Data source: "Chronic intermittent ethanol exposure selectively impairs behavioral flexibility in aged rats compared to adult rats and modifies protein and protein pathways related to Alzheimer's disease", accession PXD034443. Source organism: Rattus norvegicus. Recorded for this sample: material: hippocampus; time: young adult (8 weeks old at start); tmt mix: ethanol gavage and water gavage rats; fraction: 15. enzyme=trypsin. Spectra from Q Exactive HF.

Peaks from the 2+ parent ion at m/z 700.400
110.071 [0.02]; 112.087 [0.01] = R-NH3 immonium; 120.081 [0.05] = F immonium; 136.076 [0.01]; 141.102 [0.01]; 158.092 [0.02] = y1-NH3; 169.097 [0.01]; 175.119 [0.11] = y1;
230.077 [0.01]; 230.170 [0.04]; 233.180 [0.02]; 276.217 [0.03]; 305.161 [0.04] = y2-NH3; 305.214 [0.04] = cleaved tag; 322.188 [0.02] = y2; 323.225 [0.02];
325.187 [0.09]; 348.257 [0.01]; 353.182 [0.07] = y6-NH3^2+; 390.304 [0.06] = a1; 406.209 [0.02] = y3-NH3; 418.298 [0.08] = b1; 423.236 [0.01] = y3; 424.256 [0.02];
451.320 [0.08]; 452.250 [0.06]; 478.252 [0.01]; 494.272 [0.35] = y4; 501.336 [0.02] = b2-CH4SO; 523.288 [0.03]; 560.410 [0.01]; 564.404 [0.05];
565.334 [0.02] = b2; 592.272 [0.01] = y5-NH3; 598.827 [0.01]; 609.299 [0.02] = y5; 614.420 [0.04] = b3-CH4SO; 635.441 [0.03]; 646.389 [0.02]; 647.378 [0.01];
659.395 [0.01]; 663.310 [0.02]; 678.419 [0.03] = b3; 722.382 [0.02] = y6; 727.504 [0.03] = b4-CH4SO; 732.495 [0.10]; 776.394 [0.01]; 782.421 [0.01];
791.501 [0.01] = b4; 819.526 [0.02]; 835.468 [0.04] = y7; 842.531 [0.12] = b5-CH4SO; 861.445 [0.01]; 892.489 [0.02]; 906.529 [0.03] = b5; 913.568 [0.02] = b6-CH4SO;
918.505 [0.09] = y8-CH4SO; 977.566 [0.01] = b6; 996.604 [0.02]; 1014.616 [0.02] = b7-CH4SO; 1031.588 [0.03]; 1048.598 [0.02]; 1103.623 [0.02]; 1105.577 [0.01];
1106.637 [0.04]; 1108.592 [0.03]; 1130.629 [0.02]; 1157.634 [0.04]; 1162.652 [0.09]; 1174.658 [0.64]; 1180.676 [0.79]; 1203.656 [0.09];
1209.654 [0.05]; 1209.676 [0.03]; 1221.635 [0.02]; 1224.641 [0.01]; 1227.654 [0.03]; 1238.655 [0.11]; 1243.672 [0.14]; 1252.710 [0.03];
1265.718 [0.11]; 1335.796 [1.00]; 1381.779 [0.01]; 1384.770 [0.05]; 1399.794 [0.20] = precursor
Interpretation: [+304.2071]-LM[+15.9949]LLDATFR
Match confidence: 99%
Mods: a TMTpro tag on the N-terminus and oxidation on M2
Molecular formula: C57[13C]7H107N13[15N]2O17S
Cleavages seen: 8 of 8
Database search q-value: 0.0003
Observed mass: 1398.785 Da
Order not shown by the fragments: none